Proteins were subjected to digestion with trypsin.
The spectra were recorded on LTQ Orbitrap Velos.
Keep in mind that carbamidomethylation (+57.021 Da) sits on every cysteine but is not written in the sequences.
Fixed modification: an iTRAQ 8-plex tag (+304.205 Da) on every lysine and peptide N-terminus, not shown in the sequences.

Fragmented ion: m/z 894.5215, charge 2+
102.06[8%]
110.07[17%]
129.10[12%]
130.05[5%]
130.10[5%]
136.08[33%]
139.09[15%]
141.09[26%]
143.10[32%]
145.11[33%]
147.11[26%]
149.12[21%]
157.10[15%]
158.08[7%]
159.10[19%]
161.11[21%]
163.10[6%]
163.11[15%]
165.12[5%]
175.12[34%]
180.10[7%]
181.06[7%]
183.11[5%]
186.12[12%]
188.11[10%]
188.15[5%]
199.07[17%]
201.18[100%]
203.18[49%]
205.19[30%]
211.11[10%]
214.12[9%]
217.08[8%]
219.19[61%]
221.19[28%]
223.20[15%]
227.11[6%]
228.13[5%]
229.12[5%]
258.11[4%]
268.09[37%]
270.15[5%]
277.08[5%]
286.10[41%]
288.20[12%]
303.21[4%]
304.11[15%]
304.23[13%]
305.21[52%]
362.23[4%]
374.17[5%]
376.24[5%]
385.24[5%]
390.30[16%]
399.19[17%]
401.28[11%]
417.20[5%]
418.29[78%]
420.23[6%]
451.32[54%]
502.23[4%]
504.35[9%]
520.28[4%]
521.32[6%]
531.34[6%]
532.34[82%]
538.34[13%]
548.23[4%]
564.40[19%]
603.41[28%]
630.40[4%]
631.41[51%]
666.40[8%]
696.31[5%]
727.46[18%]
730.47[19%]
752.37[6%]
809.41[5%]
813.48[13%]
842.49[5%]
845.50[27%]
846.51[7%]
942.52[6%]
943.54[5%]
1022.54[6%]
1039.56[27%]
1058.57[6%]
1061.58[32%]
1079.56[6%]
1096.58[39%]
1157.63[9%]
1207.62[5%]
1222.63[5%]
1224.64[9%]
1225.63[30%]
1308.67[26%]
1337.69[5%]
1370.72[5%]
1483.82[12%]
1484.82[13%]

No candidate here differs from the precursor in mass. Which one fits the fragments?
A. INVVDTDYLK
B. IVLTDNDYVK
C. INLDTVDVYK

A fits best. Ion matches (b and y): 14 for A, 4 for B and 3 for C.

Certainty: firm, 99%
Ion assignments:
- imm Y, 136.08
- intact tag, 305.21
- a1+, 390.30
- b1+, 418.29
- y1+, 451.32
- a2+, 504.35
- b2+, 532.34
- y2+, 564.40
- a3+, 603.41
- b3+, 631.41
- y3+, 727.46
- b4+, 730.47
- y4+, 842.49
- b5+, 845.50
- y5+, 943.54
- y6+, 1058.57
- b7+, 1061.58
- y7+, 1157.63
- b8-NH3+, 1207.62
- b8+, 1224.64